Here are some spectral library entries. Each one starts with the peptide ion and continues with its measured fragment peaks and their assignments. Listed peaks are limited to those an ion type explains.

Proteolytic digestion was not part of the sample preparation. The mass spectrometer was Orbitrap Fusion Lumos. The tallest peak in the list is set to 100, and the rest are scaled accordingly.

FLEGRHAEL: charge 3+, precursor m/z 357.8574
110.071 / 9 [immonium H], 120.081 / 100 [immonium F], 132.102 / 9 [y1], 201.086 / 4 [internal AE], 233.164 / 14 [a2],
243.133 / 11 [y2-18], 343.171 / 7 [internal EGR], 456.255 / 6 [internal LEGR], 462.219 / 8 [b8-17^2], 469.238 / 4 [y4],
480.229 / 13 [internal EGRH], 664.350 / 17 [y6-18], 682.361 / 20 [y6], 712.385 / 10 [a6], 740.384 / 6 [b6],
793.392 / 21 [y7-18], 811.404 / 30 [y7]
Certainty: 99%

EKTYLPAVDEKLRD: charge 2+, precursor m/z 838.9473
240.133 / 8 [b2-18], 258.144 / 5 [b2], 265.117 / 3 [internal TY], 341.180 / 1 [b3-18], 353.217 / 2 [internal EKL-18],
359.191 / 4 [b3], 371.227 / 3 [internal EKL], 378.201 / 2 [internal TYL], 504.243 / 3 [b4-18], 506.295 / 1 [internal KTYL],
521.777 / 2 [y9^2], 522.253 / 3 [b4], 607.343 / 4 [a5], 617.327 / 7 [b5-18], 635.337 / 9 [b5],
660.365 / 4 [y5], 775.392 / 2 [y6], 874.457 / 2 [y7], 945.499 / 3 [y8], 1025.521 / 2 [y9-17],
1042.549 / 100 [y9], 1155.632 / 16 [y10], 1318.695 / 13 [y11], 1401.737 / 2 [y12-18], 1419.742 / 24 [y12],
1543.839 / 2 [b13], 1547.841 / 5 [y13], 1676.878 / 81 [precursor]
Certainty: 99%